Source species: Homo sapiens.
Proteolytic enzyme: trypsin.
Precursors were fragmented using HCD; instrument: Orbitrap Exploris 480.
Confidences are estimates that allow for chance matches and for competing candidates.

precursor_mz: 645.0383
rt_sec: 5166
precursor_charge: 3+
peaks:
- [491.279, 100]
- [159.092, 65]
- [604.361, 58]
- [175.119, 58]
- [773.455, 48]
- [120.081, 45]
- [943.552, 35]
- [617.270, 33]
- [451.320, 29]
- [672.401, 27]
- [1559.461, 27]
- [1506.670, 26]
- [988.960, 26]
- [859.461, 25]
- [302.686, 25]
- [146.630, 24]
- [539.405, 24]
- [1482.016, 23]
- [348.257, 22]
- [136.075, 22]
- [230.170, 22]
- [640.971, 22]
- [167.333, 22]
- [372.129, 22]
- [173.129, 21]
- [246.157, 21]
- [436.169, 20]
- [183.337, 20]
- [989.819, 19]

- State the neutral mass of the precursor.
  It is 1932.093 Da, since (m/z − 1.00728) × 3 gives that value.

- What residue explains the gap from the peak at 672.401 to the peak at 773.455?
  Taking the difference yields 101.054, in agreement with threonine (T), residue mass 101.048.

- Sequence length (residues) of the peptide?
  The peptide has 15 residues.

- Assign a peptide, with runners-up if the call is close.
  (+304.21)-ADIWSLGITAIELAR
Confidence: firm, 99%

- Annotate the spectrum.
  491.279 = b2 | 159.092 = imm W | 604.361 = b3 | 175.119 = y1 | 773.455 = y7 | 943.552 = y9 | 672.401 = y6 | 859.461 = b5-H2O | 348.257 = a1 | 246.157 = y2

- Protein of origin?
  Serine/threonine-protein kinase 24 (STK24, Q9Y6E0), residues 212 to 226.